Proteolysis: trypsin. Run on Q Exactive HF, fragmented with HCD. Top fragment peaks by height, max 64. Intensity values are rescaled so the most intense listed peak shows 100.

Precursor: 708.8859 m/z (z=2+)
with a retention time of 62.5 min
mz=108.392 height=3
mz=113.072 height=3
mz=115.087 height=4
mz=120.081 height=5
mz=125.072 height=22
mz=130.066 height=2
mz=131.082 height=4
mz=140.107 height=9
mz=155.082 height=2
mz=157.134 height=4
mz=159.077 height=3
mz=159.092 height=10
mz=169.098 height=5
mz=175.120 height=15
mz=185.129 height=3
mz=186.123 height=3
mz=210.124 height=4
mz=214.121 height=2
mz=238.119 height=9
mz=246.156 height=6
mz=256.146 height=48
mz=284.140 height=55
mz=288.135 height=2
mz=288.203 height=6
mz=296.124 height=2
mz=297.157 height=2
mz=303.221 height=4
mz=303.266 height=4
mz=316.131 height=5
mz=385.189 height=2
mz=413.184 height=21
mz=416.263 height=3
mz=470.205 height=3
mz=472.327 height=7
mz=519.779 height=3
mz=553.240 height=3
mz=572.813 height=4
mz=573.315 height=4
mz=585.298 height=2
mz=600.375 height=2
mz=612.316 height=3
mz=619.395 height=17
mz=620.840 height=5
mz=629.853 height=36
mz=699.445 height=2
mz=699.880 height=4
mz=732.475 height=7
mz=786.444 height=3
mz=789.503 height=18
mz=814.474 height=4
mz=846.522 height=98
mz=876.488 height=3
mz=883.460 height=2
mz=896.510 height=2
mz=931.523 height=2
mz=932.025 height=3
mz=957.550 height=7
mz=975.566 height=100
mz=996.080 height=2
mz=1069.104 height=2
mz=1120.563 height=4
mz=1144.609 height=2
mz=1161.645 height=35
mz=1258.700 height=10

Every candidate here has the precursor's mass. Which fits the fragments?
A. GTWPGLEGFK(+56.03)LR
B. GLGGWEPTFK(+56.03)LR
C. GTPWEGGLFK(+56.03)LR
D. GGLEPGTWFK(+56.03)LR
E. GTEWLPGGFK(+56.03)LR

Best fit: C
Matched b and y ions: 9 for A, 4 for B, 12 for C, 4 for D and 7 for E.

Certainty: high, 90%
Matched peaks:
- immonium F, 120.08
- a2, 131.08
- b2, 159.08
- immonium W, 159.09
- y1, 175.12
- b3-H2O, 238.12
- int PW-CO, 256.15
- int PW, 284.14
- int WE-CO, 288.14
- y2, 288.20
- int WE, 316.13
- int TPW, 385.19
- int PWE, 413.18
- int PWEG, 470.21
- y3, 472.33
- b5-H2O, 553.24
- y9-NH3++, 572.81
- y9-NH3++ M+1, 573.32
- y4, 619.40
- y10++, 629.85
- parent-H2O++, 699.88
- y5, 732.48
- y6, 789.50
- y7, 846.52
- y8-H2O, 957.55
- y8, 975.57
- y9-NH3, 1144.61
- y9, 1161.65
- y10, 1258.70